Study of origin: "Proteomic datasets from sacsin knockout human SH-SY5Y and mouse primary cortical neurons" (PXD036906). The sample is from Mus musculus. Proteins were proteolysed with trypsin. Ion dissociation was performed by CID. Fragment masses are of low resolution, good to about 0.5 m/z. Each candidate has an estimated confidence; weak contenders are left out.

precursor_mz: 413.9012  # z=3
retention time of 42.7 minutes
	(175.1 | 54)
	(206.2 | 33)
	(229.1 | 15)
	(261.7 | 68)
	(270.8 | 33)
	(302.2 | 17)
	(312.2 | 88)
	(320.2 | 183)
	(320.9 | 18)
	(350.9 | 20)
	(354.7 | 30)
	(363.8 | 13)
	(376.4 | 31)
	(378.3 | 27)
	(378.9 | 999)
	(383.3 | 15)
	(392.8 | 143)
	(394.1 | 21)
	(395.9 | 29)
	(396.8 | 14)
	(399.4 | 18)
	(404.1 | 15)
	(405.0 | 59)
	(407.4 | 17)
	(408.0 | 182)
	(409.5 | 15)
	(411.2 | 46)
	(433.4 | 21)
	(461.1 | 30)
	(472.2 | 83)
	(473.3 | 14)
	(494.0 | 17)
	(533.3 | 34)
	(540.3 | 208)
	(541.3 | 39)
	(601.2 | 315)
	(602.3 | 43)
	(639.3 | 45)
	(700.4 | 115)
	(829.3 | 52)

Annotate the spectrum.
175.1 y1
206.2 y3²⁺
261.7 y4-H2O²⁺
270.8 y4²⁺
312.2 y2
320.2 y5²⁺
394.1 y3-NH3
408.0 prec-H2O³⁺
411.2 y3
472.2 b2
473.3 b2 M+1
533.3 b7²⁺
540.3 y4
541.3 y4 M+1
601.2 b3
602.3 b3 M+1
639.3 y5
700.4 b4
829.3 b5

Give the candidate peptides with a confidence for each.
[+229.1629]-ELEVEVHR, probability 99%

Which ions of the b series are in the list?
b2, b3, b4, b5 and b7.